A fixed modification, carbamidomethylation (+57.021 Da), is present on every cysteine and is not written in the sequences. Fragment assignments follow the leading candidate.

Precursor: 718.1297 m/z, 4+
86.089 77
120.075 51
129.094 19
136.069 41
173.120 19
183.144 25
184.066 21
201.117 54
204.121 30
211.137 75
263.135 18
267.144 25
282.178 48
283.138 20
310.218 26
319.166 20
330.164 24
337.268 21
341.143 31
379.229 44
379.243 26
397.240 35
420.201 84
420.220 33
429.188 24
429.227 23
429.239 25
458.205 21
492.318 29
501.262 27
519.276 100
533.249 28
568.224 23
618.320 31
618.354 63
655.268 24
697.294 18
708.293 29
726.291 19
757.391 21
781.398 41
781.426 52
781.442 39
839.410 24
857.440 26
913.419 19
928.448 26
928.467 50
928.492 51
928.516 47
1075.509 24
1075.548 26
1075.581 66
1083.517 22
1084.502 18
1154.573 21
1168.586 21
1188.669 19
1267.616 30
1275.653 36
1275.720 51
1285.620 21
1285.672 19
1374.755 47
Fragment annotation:
319.166 y3
420.201 y4
519.276 y5
618.354 y6
781.398 y7
928.467 y8
1075.548 y9
1275.653 y11
1374.755 y12
928.516 y17^2
1285.672 y24^2
429.239 b4
913.419 b9
1285.620 b13
501.262 y5-18
282.178 b3-18
1267.616 b13-18
330.164 int(TVE)
341.143 int(PQD)
458.205 int(FFY)
Leading candidate: VTVEPQDSGTSALPLVSLFFYVVTDGK [0.99]
Theoretical neutral mass: 2868.4797 Da | Intensity explained: 36% | Cleavages seen: 14 of 26 | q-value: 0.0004 | Protein: Mannosyl-oligosaccharide glucosidase (MOGS, Q13724) | Protein positions: 188-214 | Taxon: Homo sapiens | Precursor neutral mass: 2868.490 Da

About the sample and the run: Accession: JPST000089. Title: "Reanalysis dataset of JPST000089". The sample comes from Homo sapiens. Experimental condition: strain: TIG-120; material: dermal fibroblast cells. The proteins had been digested by trypsin. Data were collected on TripleTOF 5600.